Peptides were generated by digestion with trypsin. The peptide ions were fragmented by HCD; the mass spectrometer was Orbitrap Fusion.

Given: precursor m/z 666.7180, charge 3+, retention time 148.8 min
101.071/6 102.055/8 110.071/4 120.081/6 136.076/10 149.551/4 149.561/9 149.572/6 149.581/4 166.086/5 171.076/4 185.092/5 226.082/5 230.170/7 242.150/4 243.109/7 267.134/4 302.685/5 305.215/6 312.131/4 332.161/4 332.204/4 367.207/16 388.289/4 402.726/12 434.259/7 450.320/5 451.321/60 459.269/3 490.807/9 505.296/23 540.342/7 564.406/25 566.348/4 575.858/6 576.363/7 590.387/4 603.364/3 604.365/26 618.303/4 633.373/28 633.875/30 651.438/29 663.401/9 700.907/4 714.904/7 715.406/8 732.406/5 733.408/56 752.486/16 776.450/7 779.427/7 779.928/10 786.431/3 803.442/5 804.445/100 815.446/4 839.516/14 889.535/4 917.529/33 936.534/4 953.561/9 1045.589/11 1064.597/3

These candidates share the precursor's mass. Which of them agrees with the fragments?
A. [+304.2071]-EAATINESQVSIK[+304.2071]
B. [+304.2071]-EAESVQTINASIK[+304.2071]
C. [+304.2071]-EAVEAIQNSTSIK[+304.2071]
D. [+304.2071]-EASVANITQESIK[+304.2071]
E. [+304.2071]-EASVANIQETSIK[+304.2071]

It's C: [+304.2071]-EAVEAIQNSTSIK[+304.2071].

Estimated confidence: confident
Fragment assignments: b5 804.445 | y1 451.321 | b4 733.408 | b6 917.529 | y9++ iso1 633.875 | y3 651.438 | y9++ 633.373 | b3 604.365 | y2 564.406 | b2 505.296 | y4 752.486 | y5 839.516 | b7 1045.589 | y6 953.561 | imm(E) 102.055 | b1 434.259 | int QN 243.109 | a5 776.450 | whole tag 305.215 | imm(Q) 101.071 | int IQ 242.150 | a6 889.535 | y6-NH3 936.534 | b5-H2O 786.431 | y7-NH3 1064.597